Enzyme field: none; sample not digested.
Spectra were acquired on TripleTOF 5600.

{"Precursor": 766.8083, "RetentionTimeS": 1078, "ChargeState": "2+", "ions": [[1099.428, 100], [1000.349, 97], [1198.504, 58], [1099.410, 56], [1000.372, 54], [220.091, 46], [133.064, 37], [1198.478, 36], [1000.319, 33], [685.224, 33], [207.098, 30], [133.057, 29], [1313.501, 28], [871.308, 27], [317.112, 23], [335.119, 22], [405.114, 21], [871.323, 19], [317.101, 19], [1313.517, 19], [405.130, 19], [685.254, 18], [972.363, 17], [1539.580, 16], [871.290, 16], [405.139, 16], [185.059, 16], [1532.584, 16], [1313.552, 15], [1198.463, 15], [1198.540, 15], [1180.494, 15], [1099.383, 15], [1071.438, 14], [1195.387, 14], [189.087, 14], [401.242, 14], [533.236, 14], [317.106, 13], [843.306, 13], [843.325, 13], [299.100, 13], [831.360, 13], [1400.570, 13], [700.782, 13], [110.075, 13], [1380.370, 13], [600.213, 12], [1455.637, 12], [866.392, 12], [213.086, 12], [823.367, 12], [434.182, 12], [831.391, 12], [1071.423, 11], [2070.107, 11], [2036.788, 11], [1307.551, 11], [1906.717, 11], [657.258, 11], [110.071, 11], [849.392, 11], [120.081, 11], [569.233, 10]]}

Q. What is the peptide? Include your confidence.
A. DDMEHGWEVVDSN, probability 99%

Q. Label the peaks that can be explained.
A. 133.064: y1, 220.091: y2, 335.119: y3, 434.182: y4, 533.236: y5, 685.224: b6, 871.308: b7, 1000.349: b8, 1099.410: b9, 1198.478: b10, 1313.517: b11, 657.258: b11 2+, 1400.570: b12, 700.782: b12 2+, 317.112: y3-H2O, 831.360: y7-NH3, 1180.494: b10-H2O, 843.306: a7, 972.363: a8, 1071.423: a9, 1532.584: prec, 110.071: imm. H

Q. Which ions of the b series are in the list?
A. b6, b7, b8, b9, b10, b11 and b12.

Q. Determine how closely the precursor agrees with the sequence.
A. Theory gives m/z 766.8015; the error is then +8.8 ppm.